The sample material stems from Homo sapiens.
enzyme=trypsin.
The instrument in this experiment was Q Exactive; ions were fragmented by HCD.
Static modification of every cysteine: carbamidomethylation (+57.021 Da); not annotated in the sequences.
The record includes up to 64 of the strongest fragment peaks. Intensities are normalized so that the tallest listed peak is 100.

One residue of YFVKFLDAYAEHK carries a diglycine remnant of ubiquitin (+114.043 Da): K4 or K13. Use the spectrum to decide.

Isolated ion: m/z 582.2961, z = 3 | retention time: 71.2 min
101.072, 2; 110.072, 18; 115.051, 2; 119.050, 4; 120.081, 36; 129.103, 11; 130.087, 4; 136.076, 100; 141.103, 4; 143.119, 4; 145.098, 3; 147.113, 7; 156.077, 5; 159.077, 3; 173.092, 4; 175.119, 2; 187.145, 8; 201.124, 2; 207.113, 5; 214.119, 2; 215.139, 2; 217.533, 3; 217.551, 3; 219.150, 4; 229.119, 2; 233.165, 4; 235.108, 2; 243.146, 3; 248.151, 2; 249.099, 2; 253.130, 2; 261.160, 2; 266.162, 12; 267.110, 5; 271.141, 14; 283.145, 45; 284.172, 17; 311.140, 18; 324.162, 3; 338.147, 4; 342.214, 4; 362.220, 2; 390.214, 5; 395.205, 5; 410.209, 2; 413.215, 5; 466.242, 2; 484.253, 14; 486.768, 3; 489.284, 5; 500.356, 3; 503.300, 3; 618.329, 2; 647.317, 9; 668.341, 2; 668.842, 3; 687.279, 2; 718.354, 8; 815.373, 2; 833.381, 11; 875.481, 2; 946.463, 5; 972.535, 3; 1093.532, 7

y2 at 284.172, y5 at 647.317 and y7 at 833.381 can be matched with the modification on K4, but not with it on K13. The modification is placed on K4, which gives YFVK(gg)FLDAYAEHK.

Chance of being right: 0.99
Peak labels: 136.076 [Y immonium]; 283.145 [a2]; 120.081 [F immonium]; 311.140 [b2]; 110.072 [H immonium]; 284.172 [y2]; 484.253 [y4]; 266.162 [y2-18]; 129.103 [y1-18]; 833.381 [y7]; 647.317 [y5]; 718.354 [y6]; 1093.532 [y9]; 147.113 [y1]; 489.284 [int. FVK(gg)]; 390.214 [int. K(gg)F]; 946.463 [y8]; 207.113 [y3^2]; 413.215 [y3]; 395.205 [y3-18]; 267.110 [int. EH]; 130.087 [y1-17]; 338.147 [int. AEH]; 342.214 [int. VK(gg)]; 233.165 [int. FL-28]; 503.300 [int. K(gg)FL]; 324.162 [y5^2]; 668.842 [y10^2+i]; 201.124 [int. LD-28]; 362.220 [int. K(gg)F-28]; 249.099 [int. EH-18]; 235.108 [int. AY]; 229.119 [int. LD]; 618.329 [int. K(gg)FLD]; 261.160 [int. FL]; 466.242 [y4-18]; 815.373 [y7-18]; 668.341 [y10^2]; 410.209 [b3]